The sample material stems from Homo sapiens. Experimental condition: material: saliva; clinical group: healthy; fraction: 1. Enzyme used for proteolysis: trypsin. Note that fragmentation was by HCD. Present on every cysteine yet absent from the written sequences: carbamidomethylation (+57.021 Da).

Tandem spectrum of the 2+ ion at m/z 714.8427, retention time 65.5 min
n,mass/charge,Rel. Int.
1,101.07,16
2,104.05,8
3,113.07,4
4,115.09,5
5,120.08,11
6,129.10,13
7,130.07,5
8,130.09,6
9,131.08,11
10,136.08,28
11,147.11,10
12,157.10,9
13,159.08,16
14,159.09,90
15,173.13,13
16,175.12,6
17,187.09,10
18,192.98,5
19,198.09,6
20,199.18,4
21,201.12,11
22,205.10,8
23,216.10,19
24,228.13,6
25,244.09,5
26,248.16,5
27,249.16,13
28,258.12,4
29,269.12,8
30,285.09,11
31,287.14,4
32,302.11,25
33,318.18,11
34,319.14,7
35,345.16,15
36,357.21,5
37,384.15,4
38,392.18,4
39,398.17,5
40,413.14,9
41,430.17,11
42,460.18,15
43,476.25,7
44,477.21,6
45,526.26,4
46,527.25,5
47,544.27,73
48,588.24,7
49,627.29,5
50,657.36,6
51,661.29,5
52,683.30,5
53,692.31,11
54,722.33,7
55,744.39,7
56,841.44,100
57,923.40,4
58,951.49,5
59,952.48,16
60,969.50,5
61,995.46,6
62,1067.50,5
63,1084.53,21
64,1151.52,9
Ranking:
1. SAWDQPSLPEGNK: 0.99
Calculated monoisotopic mass: 1427.6681 Da; Bond coverage: 9 of 12; Source protein: Exophilin-5 (EXPH5, Q8NEV8); Protein positions: 1562-1574; Neutral mass: 1427.671 Da; Residues the ladder does not order: S1-A2, P9-E10, G11-N12
Matched peaks:
ion	m/z
y1	147.11
y3	318.18
y5	544.27
y6	657.36
y7	744.39
y8	841.44
y9	969.50
y10	1084.53
b2	159.08
b3	345.16
b4	460.18
b5	588.24
y1-H2O	129.10
y1-NH3	130.09
y5-H2O	526.26
y5-NH3	527.25
y9-H2O	951.49
y9-NH3	952.48
y9-H2O^2	476.25
y10-NH3	1067.50
y11-NH3^2	627.29
a2	131.08
int. SL-CO	173.13
int. SL	201.12
int. DQ-CO	216.10
int. DQ	244.09
int. AW	258.12
int. WD	302.11
int. PEGN	398.17
int. WDQ	430.17
imm. Q	101.07
imm. W	159.09